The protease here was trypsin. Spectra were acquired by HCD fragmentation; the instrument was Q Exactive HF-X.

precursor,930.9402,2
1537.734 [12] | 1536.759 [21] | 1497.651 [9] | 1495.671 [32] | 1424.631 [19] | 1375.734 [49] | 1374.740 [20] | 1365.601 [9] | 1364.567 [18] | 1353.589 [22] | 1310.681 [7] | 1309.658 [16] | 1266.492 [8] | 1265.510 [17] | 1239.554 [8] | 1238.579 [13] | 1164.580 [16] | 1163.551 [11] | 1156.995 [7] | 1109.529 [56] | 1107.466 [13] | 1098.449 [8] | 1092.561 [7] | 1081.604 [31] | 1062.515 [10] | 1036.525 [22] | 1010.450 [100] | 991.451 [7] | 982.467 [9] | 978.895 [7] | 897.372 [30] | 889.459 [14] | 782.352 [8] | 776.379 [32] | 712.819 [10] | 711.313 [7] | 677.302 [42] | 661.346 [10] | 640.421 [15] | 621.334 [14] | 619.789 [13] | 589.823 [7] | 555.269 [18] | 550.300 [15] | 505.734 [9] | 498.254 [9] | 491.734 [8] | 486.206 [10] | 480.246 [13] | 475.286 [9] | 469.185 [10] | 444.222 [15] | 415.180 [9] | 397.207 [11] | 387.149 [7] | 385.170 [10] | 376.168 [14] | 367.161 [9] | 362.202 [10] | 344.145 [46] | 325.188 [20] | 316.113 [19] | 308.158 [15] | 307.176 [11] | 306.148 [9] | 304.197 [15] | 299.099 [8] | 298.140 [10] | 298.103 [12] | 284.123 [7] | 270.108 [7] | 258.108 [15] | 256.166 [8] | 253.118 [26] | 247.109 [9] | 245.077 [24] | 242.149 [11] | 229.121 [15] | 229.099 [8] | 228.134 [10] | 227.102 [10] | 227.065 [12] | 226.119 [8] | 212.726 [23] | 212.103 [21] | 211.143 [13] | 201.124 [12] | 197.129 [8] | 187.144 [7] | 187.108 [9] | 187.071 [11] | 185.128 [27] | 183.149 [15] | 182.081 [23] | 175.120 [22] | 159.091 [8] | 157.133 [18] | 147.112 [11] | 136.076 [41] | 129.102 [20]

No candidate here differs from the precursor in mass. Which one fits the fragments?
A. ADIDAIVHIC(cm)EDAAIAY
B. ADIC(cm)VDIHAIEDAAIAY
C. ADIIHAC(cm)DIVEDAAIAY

The answer is C. Match counts for b and y ions: 13 for A, 12 for B and 18 for C.

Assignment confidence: 99%
Labelled peaks: imm. Y (136.076), y1 (182.081), b2 (187.071), y2 (253.118), int AAI (256.166), int DAA (258.108), int EDA-H2O (298.103), int EDA (316.113), int VED (344.145), int EDAA (387.149), int VEDA (415.180), b9++ (505.734), b5 (550.300), b10++ (555.269), b11++ (619.789), b6 (621.334), b12++ (677.302), b13++ (712.819), b7 (782.352), b8 (897.372), a9 (982.467), b9 (1010.450), b10 (1109.529), b11 (1238.579), b12 (1353.589), b13 (1424.631), b14 (1495.671)